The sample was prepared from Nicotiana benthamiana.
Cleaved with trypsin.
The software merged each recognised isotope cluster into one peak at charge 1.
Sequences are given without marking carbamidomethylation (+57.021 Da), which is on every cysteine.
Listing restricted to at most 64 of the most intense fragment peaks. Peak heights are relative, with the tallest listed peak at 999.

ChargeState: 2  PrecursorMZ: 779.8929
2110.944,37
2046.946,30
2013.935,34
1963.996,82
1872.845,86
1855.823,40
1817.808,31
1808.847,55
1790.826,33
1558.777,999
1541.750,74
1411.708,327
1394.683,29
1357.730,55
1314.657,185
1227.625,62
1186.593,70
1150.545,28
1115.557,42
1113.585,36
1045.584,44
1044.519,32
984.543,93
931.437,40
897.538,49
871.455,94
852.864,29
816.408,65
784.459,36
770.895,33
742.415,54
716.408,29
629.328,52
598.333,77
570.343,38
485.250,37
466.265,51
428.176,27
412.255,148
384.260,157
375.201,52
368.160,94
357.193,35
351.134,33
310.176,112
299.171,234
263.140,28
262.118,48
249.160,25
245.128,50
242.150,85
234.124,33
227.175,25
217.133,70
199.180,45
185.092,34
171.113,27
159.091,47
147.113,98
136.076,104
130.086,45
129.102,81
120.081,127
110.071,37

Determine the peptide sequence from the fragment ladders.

With a charge of 2+, the precursor at m/z 779.8929 amounts to 1557.771 Da as a neutral molecule.

y series, reading in from the C-terminus, initial value water plus a proton (19.018):
y1 147.113: +128.095 = K
y2 310.176: +163.063 = Y
y 466.265: +156.089 = a mass that would fit R, or G + V
y 629.328: +163.063 = Y
y 742.415: +113.087 = L/I
y 871.455: +129.040 = E
y 984.543: +113.088 = L/I
y 1113.585: +129.042 = E
y 1227.625: +114.040 = N
y 1314.657: +87.032 = S
y 1411.708: +97.051 = P
Gap from the last y ion to MH+: 147.07 = F

b series, N-terminal end first, starting from the mass of a proton (1.007):
b2 245.128: +244.121 = a mass that would fit F + P, or L/I + M
b 1150.545: +905.417 = a gap (residues unknown)
Delta (MH+ - H2O - last b): 390.22 = a gap (residues unknown)

Across the two ladders, b 1150.545 to the complement of y 466.265: 57.02 = G
Across the two ladders, b 1150.545 to the complement of y 310.176: 99.06 = V

The peptide comes out as FPSNELELYGVYK, calculated mass 1557.772 Da. Caveat: nothing in these steps tells L from I.

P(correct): 99%
Peak annotations:
* 147.113 = y1
* 310.176 = y2
* 466.265 = y4
* 629.328 = y5
* 742.415 = y6
* 871.455 = y7
* 984.543 = y8
* 1113.585 = y9
* 1227.625 = y10
* 1314.657 = y11
* 1411.708 = y12
* 245.128 = b2
* 1150.545 = b10
* 129.102 = y1-H2O
* 130.086 = y1-NH3
* 217.133 = a2
* 770.895 = precursor-H2O²⁺
* 1558.777 = precursor
* 428.176 = PSNE internal
* 120.081 = Imm-F
* 136.076 = Imm-Y